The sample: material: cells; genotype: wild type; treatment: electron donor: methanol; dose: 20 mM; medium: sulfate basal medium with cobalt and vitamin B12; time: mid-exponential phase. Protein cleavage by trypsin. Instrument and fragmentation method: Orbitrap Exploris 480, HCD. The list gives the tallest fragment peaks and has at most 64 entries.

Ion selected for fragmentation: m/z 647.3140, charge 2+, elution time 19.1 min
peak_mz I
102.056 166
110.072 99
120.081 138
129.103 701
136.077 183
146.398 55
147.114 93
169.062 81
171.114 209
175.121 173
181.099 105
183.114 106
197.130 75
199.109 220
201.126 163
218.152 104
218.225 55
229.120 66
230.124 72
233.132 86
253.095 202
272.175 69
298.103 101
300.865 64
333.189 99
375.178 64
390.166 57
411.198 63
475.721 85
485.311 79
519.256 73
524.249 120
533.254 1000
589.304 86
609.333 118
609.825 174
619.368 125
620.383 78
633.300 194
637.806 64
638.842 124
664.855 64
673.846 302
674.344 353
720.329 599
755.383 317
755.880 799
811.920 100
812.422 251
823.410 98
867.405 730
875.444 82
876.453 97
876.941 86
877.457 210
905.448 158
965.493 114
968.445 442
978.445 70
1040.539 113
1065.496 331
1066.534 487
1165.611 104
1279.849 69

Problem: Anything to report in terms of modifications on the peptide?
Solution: Negative.

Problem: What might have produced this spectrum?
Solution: LDPTFSNADASR [firm, 99%]

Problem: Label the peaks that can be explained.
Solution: imm. F 120.08; y1 175.12; a2 201.13; b2 229.12; y3 333.19; y9-H2O^2+ 475.72; y5 519.26; y10-H2O^2+ 524.25; y10^2+ 533.25; y6 633.30; y7 720.33; y8 867.41; y9 968.45; y10 1065.50

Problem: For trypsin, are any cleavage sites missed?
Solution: Zero missed sites.